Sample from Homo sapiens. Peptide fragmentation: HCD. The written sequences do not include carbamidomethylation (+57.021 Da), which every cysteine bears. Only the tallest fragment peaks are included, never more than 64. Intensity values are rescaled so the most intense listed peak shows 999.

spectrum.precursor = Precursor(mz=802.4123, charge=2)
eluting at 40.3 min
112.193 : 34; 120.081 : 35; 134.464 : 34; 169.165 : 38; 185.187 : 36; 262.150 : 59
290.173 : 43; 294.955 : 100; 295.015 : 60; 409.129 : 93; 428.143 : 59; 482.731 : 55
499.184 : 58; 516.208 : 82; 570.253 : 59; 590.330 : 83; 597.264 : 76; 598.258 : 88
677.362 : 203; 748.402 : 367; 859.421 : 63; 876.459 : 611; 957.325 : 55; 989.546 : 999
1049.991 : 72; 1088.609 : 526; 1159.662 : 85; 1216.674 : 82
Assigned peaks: {"262.150": "y2", "590.330": "y5", "677.362": "y6", "748.402": "y7", "876.459": "y8", "989.546": "y9", "1088.609": "y10", "1216.674": "y12"}
Candidate peptides:
#1 WSNGAVLQASSQLSR (0.90)
Mods: none
Chemical formula: C68H110N22O23
Theoretical neutral mass: 1602.8114 Da
Share of listed intensity explained: 71%
From protein: Transcriptional repressor p66-alpha (GATAD2A, Q86YP4)
Residues: 518-532